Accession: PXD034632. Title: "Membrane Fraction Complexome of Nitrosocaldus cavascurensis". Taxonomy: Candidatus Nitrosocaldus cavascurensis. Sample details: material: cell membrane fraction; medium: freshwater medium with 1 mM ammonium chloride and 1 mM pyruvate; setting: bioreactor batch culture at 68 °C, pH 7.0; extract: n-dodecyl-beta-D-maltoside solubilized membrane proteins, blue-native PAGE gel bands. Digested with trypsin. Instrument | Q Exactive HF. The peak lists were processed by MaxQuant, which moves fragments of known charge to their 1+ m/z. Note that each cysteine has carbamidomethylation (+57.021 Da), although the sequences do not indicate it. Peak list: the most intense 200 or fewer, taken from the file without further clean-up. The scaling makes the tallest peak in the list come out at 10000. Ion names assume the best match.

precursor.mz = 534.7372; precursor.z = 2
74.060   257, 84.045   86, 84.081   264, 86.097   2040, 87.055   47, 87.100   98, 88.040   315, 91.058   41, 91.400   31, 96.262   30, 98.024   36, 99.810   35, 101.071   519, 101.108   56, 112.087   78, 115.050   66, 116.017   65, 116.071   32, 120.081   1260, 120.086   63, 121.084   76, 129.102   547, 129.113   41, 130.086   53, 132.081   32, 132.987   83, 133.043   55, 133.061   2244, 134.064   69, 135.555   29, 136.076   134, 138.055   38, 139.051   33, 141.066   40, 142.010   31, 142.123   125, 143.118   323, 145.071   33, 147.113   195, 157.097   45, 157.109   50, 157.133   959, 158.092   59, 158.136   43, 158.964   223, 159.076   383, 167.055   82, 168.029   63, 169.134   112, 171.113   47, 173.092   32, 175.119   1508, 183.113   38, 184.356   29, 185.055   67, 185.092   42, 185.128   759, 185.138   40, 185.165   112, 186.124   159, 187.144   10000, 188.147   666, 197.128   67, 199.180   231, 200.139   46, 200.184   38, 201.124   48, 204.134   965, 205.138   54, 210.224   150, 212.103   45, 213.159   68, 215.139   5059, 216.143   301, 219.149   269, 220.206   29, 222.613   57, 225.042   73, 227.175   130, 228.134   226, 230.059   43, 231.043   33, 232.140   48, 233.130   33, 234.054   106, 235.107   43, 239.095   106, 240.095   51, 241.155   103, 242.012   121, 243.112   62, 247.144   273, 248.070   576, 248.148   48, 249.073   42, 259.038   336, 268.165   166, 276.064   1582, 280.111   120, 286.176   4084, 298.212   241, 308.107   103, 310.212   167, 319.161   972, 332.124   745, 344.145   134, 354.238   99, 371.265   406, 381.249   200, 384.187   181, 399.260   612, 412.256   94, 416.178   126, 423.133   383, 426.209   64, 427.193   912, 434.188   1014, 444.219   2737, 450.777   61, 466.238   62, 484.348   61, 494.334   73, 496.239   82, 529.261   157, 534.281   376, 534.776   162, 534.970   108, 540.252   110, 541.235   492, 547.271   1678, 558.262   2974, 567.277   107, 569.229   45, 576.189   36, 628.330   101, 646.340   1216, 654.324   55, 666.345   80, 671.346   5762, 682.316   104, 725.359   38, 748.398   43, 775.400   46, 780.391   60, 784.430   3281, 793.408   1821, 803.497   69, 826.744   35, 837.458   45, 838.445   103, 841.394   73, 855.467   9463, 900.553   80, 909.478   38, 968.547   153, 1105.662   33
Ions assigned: imm(L/I) at 86.097, y7 at 793.408, y5 at 547.271, b2 at 276.064, imm(F) at 120.081, y6 at 646.340, y4 at 434.188, y3 at 319.161, y2 at 204.134, a2 at 248.070, y1-H2O at 129.102, b3 at 423.133, a1 at 88.040, imm(K-NH3) at 84.081, y1 at 147.113, y2-H2O at 186.124, y5-H2O at 529.261, y4-H2O at 416.178, y6-H2O at 628.330, imm(L/I) iso1 at 87.100, imm(F) iso1 at 121.084, imm(K) at 101.108, imm(C(cam)) at 133.043, y2 iso1 at 205.138, y1-NH3 at 130.086, y7-H2O at 775.400, a2 iso1 at 249.073
Assignment: DCFVLDDGK [high]
Formula: C45H69N11O17S | Error: +0.5 ppm | Protein's organism: Candidatus Nitrosocaldus | Residues whose order the peaks leave open: D1-C2